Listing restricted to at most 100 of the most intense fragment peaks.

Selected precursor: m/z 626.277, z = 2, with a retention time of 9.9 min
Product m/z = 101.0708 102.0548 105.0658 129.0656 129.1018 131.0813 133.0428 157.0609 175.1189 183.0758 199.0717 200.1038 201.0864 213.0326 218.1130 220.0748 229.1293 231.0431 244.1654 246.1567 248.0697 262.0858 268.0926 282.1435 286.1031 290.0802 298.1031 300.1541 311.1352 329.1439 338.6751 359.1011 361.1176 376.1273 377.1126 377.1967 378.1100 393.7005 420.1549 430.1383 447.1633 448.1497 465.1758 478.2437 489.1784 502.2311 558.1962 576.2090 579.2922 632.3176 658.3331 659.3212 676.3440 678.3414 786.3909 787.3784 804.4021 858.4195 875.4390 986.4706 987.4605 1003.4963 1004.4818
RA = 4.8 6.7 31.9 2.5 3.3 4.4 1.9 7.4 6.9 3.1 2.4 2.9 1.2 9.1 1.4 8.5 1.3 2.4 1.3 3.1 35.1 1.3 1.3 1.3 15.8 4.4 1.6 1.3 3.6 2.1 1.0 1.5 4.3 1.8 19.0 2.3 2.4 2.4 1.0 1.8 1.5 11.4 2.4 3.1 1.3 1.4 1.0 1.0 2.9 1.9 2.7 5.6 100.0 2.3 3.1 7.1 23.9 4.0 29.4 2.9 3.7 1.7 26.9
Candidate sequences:
#1 SC(cam)Q(deam)AQPTTMAR | 0.99
PTMs: carbamidomethylation on C2 and deamidation on Q3 | Elemental formula: C48H82N16O19S2 | Calculated mass: 1250.5384 Da | Bond coverage: 9 of 10 | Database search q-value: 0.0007 | From protein: Kappa-casein (CSN3, P02668) | Location: 108-118 | Precursor neutral mass: 1250.539 Da | Residues whose order the peaks leave open: S1-C2
Fragment ions: 101.0708 [immonium Q] | 133.0428 [immonium C(cam)] | 175.1189 [y1+] | 200.1038 [int. AQ] | 201.0864 [int. Q(deam)A] | 220.0748 [a2+] | 229.1293 [y2-NH3+] | 246.1567 [y2+] | 248.0697 [b2+] | 262.0858 [int. C(cam)Q(deam)-CO] | 282.1435 [int. PTT-H2O] | 290.0802 [int. C(cam)Q(deam)] | 300.1541 [int. PTT] | 329.1439 [int. Q(deam)AQ] | 338.6751 [y6++] | 359.1011 [b3-H2O+] | 361.1176 [int. C(cam)Q(deam)A] | 377.1126 [b3+] | 377.1967 [y3+] | 393.7005 [y7-H2O++] | 420.1549 [a4+] | 430.1383 [b4-H2O+] | 448.1497 [b4+] | 478.2437 [y4+] | 489.1784 [int. C(cam)Q(deam)AQ] | 502.2311 [int. PTTMA] | 558.1962 [b5-H2O+] | 576.2090 [b5+] | 579.2922 [y5+] | 658.3331 [y6-H2O+] | 659.3212 [y6-NH3+] | 676.3440 [y6+] | 786.3909 [y7-H2O+] | 787.3784 [y7-NH3+] | 804.4021 [y7+] | 858.4195 [y8-NH3+] | 875.4390 [y8+] | 986.4706 [y9-H2O+] | 987.4605 [y9-NH3+] | 1004.4818 [y9+]

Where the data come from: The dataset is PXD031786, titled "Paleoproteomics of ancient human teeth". Biological source: Homo sapiens. Sample details: material: ancient tooth. Protein digestion was performed with trypsin. Spectra were acquired on Orbitrap Exploris 480.